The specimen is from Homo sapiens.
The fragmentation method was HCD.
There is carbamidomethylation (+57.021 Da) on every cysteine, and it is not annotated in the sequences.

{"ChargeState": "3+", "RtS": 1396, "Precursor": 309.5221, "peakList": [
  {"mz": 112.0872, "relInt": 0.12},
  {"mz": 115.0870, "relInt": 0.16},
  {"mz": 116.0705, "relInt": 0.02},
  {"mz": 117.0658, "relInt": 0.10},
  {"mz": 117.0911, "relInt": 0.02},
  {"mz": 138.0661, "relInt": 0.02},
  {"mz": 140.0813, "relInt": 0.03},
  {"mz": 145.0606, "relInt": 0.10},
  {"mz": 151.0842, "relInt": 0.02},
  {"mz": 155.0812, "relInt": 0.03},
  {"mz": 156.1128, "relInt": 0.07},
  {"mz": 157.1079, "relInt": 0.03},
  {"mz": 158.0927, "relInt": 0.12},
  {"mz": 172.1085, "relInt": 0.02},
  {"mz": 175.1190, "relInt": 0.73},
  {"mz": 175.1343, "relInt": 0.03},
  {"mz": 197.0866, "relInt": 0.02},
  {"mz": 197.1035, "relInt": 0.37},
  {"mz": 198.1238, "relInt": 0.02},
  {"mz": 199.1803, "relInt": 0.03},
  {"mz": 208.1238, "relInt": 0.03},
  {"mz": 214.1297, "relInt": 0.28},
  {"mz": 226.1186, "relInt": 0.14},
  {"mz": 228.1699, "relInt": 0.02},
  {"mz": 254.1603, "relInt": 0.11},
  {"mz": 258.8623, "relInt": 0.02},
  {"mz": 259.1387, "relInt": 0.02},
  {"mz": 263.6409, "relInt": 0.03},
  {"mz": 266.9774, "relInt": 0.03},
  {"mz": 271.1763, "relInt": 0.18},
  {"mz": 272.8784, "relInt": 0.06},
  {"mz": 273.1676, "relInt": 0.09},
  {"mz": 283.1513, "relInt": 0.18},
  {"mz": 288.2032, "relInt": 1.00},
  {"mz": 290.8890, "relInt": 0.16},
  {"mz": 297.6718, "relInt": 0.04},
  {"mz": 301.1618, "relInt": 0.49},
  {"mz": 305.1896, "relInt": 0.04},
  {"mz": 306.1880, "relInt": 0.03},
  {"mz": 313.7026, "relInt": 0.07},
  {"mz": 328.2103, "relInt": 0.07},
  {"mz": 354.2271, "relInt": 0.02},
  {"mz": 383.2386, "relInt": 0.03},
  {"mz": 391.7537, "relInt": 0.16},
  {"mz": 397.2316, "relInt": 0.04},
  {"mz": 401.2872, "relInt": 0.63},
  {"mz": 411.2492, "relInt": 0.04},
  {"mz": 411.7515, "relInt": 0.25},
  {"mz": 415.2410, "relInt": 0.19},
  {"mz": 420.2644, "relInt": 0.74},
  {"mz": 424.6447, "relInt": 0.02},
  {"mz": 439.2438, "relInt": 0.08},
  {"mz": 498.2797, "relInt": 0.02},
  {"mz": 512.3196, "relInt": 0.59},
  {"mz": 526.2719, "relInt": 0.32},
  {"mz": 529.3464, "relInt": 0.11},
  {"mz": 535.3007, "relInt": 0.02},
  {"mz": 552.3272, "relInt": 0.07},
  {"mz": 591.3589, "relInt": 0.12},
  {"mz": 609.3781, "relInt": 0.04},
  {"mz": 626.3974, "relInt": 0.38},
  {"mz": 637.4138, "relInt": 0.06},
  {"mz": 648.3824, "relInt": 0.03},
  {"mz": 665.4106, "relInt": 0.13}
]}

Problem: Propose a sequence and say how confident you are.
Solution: {"SGRPQLLR": 0.99}

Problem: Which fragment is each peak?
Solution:
175.1190 → y1
288.2032 → y2
401.2872 → y3
529.3464 → y4
626.3974 → y5
313.7026 → y5^2+
391.7537 → y6^2+
420.2644 → y7^2+
145.0606 → b2
301.1618 → b3
151.0842 → b3^2+
526.2719 → b5
263.6409 → b5^2+
157.1079 → y1-18
158.0927 → y1-17
271.1763 → y2-17
512.3196 → y4-17
609.3781 → y5-17
305.1896 → y5-17^2+
383.2386 → y6-17^2+
411.7515 → y7-17^2+
283.1513 → b3-18
117.0658 → a2
273.1676 → a3
498.2797 → a5
198.1238 → PQ-28 internal
214.1297 → GR internal
226.1186 → PQ internal
254.1603 → RP internal
439.2438 → GRPQ internal
112.0872 → immonium R-17

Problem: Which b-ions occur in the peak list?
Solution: b2, b3 and b5.

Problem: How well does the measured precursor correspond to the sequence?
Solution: Computed m/z 309.5225, giving -1.4 ppm error.

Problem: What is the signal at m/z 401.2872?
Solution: m/z 401.2872, ion y3, the last 3 residues (LLR), charge 1+.